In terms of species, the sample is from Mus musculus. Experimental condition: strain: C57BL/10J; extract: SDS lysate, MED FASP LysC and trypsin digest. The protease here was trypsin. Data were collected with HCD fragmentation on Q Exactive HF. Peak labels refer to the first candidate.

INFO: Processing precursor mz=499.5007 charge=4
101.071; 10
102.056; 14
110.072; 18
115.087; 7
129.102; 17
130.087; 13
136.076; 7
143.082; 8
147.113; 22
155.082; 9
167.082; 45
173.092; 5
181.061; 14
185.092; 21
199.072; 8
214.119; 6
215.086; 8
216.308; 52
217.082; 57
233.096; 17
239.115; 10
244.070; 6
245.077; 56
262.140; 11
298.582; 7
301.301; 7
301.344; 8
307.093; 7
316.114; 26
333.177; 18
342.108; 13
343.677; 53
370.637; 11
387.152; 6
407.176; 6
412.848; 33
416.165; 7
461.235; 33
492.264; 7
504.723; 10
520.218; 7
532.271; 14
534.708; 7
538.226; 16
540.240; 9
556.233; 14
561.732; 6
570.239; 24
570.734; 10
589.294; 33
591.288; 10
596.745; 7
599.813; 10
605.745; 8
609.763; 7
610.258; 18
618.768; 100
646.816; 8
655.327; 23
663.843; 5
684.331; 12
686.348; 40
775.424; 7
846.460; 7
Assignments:
147.113,y1
775.424,y6
846.460,y7
492.264,y8 2+
599.813,y10 2+
663.843,y11 2+
239.115,b2
556.233,b5
129.102,y1-H2O
130.087,y1-NH3
591.288,y10-NH3 2+
655.327,y11-NH3 2+
538.226,b5-H2O
101.071,immonium Q
102.056,immonium E
110.072,immonium H
Candidate: HTETSLQNTHANLNMRK (90%)
Molecular formula: C81H135N29O28S | Calculated mass: 1993.9752 Da | Precursor error: -0.8 ppm | Backbone bonds with an ion: 8 of 16 | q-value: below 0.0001 | Source protein: Gamma-aminobutyric acid receptor subunit alpha-4 (Gabra4, Q9D6F4) | Organism: Mus musculus | Measured neutral mass: 1993.974 Da